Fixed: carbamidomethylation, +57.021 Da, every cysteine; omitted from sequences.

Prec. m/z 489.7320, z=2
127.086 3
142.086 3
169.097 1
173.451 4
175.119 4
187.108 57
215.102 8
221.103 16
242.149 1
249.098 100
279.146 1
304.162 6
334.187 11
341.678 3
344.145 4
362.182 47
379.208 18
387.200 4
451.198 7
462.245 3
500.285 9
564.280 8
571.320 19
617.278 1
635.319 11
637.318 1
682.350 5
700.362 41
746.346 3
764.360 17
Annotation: 175.119 y1 +R, 304.162 y2 +E, 451.198 y3 +M(ox), 564.280 y4 +L, 635.319 y5 +A, 764.360 y6 +E, 215.102 b2 +DV, 344.145 b3 +E, 387.200 y3-64, 500.285 y4-64, 571.320 y5-64, 700.362 y6-64, 746.346 y6-18, 187.108 a2
Hits:
1. DVEALM(ox)ER (0.99)
Mods: oxidation on M6
Monoisotopic mass: 977.4488 Da
Cleavages seen: 6 of 7
Taxon: Homo sapiens
Order not shown by the fragments: D1-V2

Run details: Taxon: Homo sapiens. The sample: strain: HepG2; material: cell lysate; extract: anti-Flag pull-down; time: 24 h after adenovirus. The digestion used trypsin. Instrument: Orbitrap Fusion, HCD.